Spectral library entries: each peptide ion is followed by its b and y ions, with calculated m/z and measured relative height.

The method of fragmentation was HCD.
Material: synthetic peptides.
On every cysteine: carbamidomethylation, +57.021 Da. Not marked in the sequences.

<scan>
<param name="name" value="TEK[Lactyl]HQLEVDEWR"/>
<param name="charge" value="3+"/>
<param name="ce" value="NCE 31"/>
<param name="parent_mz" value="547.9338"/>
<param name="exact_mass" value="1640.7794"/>
<moz>175.119 231.098 303.138 348.669 361.198 405.211 490.241 568.273 605.268 606.294 696.331 704.336 706.352 809.415 833.379 938.458 946.463 1074.521</moz>
<int>100 45 6 10 38 12 18 4 23 19 9 29 29 12 14 12 10 3</int>
<assignment>"y(1)" "b(2)" "y(4)^2" "b(5)^2" "y(2)" "b(6)^2" "y(3)" "b(4)" "y(4)" "y(9)^2" "b(5)" "y(5)" "y(10)^2" "b(6)" "y(6)" "b(7)" "y(7)" "y(8)"</assignment>
</scan>

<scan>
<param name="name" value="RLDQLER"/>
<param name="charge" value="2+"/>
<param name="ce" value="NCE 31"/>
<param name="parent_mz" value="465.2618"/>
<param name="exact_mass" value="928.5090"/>
<moz>175.119 257.143 270.192 304.162 313.685 378.206 385.219 417.246 513.278 545.304 626.362 660.331 755.405 773.415</moz>
<int>100 2 6 3 1 1 59 5 20 54 24 14 47 27</int>
<assignment>"y(1)" "b(4)^2" "b(2)" "y(2)" "b(5)^2" "b(6)^2" "b(3)" "y(3)" "b(4)" "y(4)" "b(5)" "y(5)" "b(6)" "y(6)"</assignment>
</scan>

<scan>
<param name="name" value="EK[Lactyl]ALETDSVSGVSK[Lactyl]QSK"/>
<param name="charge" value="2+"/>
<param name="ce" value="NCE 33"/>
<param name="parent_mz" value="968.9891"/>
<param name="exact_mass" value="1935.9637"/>
<moz>147.113 330.166 401.203 514.287 649.352 805.441 892.473 991.542 1078.574 1193.601 1294.649 1423.691 1536.775</moz>
<int>23 74 96 36 79 37 100 30 41 37 94 50 37</int>
<assignment>"y(1)" "b(2)" "b(3)" "b(4)" "y(5)" "y(7)" "y(8)" "y(9)" "y(10)" "y(11)" "y(12)" "y(13)" "y(14)"</assignment>
</scan>

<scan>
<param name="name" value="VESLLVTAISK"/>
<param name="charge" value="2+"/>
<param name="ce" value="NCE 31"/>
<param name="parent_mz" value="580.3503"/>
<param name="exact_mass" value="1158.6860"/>
<moz>147.113 229.118 234.145 309.695 316.150 347.229 418.266 429.234 466.295 519.314 542.318 618.382 641.387 731.466 742.435 844.550 931.582 1013.588 1060.625</moz>
<int>17 100 32 1 45 9 28 6 1 44 11 63 1 63 1 16 95 1 21</int>
<assignment>"y(1)" "b(2)" "y(2)" "y(6)^2" "b(3)" "y(3)" "y(4)" "b(4)" "y(9)^2" "y(5)" "b(5)" "y(6)" "b(6)" "y(7)" "b(7)" "y(8)" "y(9)" "b(10)" "y(10)"</assignment>
</scan>

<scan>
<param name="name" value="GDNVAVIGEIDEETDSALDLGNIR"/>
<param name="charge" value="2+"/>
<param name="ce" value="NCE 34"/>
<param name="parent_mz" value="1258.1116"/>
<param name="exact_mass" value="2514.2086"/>
<moz>173.056 175.119 287.099 288.203 386.167 402.246 457.204 459.267 556.273 572.352 652.328 669.357 687.378 800.462 855.421 871.500 958.532 1073.559 1174.606 1303.649 1432.691 1547.718 1660.802 1789.845 1846.866 1959.951</moz>
<int>7 36 32 16 32 6 41 25 39 100 8 12 25 14 5 10 64 19 29 23 37 31 25 10 54 25</int>
<assignment>"b(2)" "y(1)" "b(3)" "y(2)" "b(4)" "y(3)" "b(5)" "y(4)" "b(6)" "y(5)" "y(12)^2" "b(7)" "y(6)" "y(7)" "b(9)" "y(8)" "y(9)" "y(10)" "y(11)" "y(12)" "y(13)" "y(14)" "y(15)" "y(16)" "y(17)" "y(18)"</assignment>
</scan>

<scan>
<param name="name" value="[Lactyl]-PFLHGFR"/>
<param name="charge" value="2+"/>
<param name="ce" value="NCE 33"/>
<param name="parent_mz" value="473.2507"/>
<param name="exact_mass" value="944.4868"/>
<moz>170.081 175.119 317.150 322.187 379.209 516.268 629.352 776.420</moz>
<int>17 100 8 5 8 14 11 10</int>
<assignment>"b(1)" "y(1)" "b(2)" "y(2)" "y(3)" "y(4)" "y(5)" "y(6)"</assignment>
</scan>

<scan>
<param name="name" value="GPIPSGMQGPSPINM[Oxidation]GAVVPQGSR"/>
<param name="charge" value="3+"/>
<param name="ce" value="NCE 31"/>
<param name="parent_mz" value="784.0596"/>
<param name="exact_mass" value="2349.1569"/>
<moz>155.081 175.119 268.166 272.646 319.172 322.180 365.218 407.233 435.743 447.231 452.250 544.284 566.282 640.312 643.352 671.351 742.421 768.371 791.904 813.458 825.392 870.479 921.453 922.445 1009.477 1017.515 1042.007 1106.530 1131.557 1219.614 1244.642 1333.657 1428.726 1525.779 1537.714 1608.751</moz>
<int>54 14 20 26 4 2 1 1 1 6 2 100 5 2 45 22 60 17 3 14 12 45 4 2 23 9 2 1 11 13 1 4 1 1 2 1</int>
<assignment>"b(2)" "y(1)" "b(3)" "y(5)^2" "y(3)" "y(6)^2" "b(4)" "y(8)^2" "y(9)^2" "y(4)" "b(5)" "y(5)" "y(11)^2" "b(7)" "y(6)" "y(13)^2" "y(7)" "b(8)" "y(16)^2" "y(8)" "b(9)" "y(9)" "y(18)^2" "b(10)" "b(11)" "y(10)" "y(21)^2" "b(12)" "y(11)" "b(13)" "y(12)" "b(14)" "y(14)" "y(15)" "b(16)" "b(17)"</assignment>
</scan>

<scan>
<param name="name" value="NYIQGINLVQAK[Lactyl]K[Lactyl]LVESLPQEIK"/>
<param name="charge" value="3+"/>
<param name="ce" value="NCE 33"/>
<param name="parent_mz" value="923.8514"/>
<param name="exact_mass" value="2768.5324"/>
<moz>147.113 260.197 278.114 389.239 391.198 517.298 519.256 576.278 614.351 689.362 727.435 803.405 807.946 814.467 916.489 927.533 943.509 1015.557 1042.578 1097.638 1143.616 1155.662 1214.653 1355.778 1414.769 1555.894 1626.931 1754.990</moz>
<int>10 8 25 6 28 4 3 8 100 8 14 5 1 26 12 2 35 7 31 1 3 27 7 11 6 4 4 2</int>
<assignment>"y(1)" "y(2)" "b(2)" "y(3)" "b(3)" "y(4)" "b(4)" "b(5)" "y(5)" "b(6)" "y(6)" "b(7)" "b(13)^2" "y(7)" "b(8)" "y(15)^2" "y(8)" "b(9)" "y(9)" "y(18)^2" "b(10)" "y(10)" "b(11)" "y(11)" "b(12)" "y(12)" "y(13)" "y(14)"</assignment>
</scan>

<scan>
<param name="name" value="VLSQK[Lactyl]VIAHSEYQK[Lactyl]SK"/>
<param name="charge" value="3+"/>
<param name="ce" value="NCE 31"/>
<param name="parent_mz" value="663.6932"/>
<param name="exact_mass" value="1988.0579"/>
<moz>147.113 213.160 234.145 300.192 428.250 434.261 524.811 539.762 562.320 575.280 628.366 631.822 632.848 681.357 725.383 727.435 781.415 845.444 854.425 888.960 941.457 945.502 1078.516 1149.553 1262.638 1361.706 1561.822</moz>
<int>29 64 26 7 4 9 2 9 5 13 11 20 8 26 11 1 22 7 8 100 11 9 23 14 16 9 10</int>
<assignment>"y(1)" "b(2)" "y(2)" "b(3)" "b(4)" "y(3)" "b(9)^2" "y(8)^2" "y(4)" "y(9)^2" "b(5)" "y(10)^2" "b(11)^2" "y(11)^2" "y(5)" "b(6)" "y(12)^2" "y(13)^2" "y(6)" "y(14)^2" "y(7)" "y(15)^2" "y(8)" "y(9)" "y(10)" "y(11)" "y(12)"</assignment>
</scan>

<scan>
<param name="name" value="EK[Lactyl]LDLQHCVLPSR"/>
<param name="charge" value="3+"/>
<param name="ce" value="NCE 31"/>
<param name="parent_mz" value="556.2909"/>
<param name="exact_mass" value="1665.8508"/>
<moz>175.119 222.129 262.151 330.166 359.204 400.213 443.250 468.743 472.288 498.756 548.758 571.356 612.811 996.504</moz>
<int>100 3 8 22 71 61 16 5 78 24 11 16 8 7</int>
<assignment>"y(1)" "b(3)^2" "y(2)" "b(2)" "y(3)" "b(6)^2" "b(3)" "b(7)^2" "y(4)" "y(8)^2" "b(8)^2" "y(5)" "y(10)^2" "y(8)"</assignment>
</scan>

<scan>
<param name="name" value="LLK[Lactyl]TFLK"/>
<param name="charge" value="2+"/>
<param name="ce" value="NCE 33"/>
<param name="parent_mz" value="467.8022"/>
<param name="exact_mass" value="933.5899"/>
<moz>147.113 227.175 260.197 407.265 411.260 427.292 508.313 708.429 821.513</moz>
<int>29 13 21 23 7 7 41 100 44</int>
<assignment>"y(1)" "b(2)" "y(2)" "y(3)" "y(6)^2" "b(3)" "y(4)" "y(5)" "y(6)"</assignment>
</scan>